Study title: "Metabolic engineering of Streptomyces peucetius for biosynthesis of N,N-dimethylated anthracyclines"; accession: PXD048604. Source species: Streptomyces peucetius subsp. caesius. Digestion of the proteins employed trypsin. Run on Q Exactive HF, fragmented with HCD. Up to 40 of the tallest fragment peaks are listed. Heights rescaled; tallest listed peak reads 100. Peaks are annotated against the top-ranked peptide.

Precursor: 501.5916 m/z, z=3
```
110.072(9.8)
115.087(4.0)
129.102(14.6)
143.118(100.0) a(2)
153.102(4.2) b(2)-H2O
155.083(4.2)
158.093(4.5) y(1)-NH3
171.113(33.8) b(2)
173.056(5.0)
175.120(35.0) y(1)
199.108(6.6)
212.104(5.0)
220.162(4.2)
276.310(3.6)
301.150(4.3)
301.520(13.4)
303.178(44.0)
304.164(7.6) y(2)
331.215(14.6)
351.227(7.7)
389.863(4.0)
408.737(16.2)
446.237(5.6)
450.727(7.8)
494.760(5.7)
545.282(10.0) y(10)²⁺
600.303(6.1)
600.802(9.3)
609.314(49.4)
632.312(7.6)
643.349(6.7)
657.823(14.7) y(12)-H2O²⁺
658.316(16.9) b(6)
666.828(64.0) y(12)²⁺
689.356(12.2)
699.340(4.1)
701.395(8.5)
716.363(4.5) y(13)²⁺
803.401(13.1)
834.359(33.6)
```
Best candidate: AVENFPVSGQGLER
How sure: 0.85
Competing matches: -
PTMs: none
Mass error: +0.3 ppm
Matched intensity: 47%
Cleavages seen: 6 of 13
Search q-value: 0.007
From protein: Fumarate hydratase class II (fumC, A0ABY6IBB9)
Residues: 35-48
Observed mass: 1501.753 Da
Order not fixed by the main ion series: E3-N4, F5-P6, V7-L12